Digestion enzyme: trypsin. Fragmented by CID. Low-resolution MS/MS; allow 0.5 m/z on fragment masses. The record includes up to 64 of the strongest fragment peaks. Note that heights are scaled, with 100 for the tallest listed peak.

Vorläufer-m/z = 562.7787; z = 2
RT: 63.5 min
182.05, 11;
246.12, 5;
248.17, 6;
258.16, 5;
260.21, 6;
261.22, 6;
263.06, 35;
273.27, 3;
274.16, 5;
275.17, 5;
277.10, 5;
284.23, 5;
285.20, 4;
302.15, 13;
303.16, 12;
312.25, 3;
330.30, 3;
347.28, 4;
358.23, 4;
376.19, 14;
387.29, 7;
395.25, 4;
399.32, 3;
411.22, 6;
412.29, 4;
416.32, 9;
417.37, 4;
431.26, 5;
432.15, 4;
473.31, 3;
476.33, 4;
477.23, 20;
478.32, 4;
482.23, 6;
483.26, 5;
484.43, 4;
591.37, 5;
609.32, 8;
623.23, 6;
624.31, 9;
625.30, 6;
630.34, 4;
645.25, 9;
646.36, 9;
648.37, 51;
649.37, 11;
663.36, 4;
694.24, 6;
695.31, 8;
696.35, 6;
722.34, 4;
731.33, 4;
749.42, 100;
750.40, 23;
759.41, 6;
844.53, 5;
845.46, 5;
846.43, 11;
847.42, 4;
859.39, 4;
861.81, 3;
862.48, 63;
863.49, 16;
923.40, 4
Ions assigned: 248.17 is y2 +TK, 591.37 is y5 +ETL, 648.37 is y6 +G, 749.42 is y7 +T, 862.48 is y8 +I, 263.06 is b2 +DM(+15.99), 376.19 is b3 +I, 477.23 is b4 +T, 663.36 is b6 +GE, 630.34 is y6-H2O, 731.33 is y7-H2O, 844.53 is y8-H2O, 845.46 is y8-NH3, 358.23 is b3-H2O, 645.25 is b6-H2O, 859.39 is b8-H2O, 478.32 is b4 13C, 649.37 is y6 13C, 750.40 is y7 13C, 863.49 is y8 13C
Best candidate: DM(+15.99)ITGETLTK - 99%
PTMs: oxidation on M2; Calculated monoisotopic mass: 1123.5431 Da; Precursor mass error: -0.2 ppm; Backbone bonds with an ion: 6 of 9; Protein: Isoleucine--tRNA ligase (ileS, Q6MKX0); Taxon: Bdellovibrio bacteriovorus